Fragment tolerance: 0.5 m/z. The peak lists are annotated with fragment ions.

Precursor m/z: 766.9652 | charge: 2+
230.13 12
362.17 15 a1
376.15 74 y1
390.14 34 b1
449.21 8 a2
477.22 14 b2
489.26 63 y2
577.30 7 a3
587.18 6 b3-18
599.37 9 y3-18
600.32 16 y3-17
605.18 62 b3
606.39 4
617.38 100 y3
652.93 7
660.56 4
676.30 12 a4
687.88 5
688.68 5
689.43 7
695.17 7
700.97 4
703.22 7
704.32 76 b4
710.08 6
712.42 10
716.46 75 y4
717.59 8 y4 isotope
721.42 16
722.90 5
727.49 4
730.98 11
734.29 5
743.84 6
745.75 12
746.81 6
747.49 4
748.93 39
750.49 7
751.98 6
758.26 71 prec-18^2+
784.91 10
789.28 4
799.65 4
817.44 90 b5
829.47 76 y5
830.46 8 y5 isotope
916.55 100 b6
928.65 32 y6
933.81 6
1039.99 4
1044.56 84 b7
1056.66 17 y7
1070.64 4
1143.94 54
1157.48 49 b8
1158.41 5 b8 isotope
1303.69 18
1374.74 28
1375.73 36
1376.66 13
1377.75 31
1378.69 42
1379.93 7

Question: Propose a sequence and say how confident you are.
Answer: (tmt)-C(cam)SQVLVQIK(tmt) [firm]

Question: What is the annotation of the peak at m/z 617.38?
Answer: That's y3 at m/z 617.38, in other words the last 3 residues (QIK), charge 1+.

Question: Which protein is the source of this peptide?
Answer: Adenylyl cyclase-associated protein (SRV2, P17555), residues 406 to 414.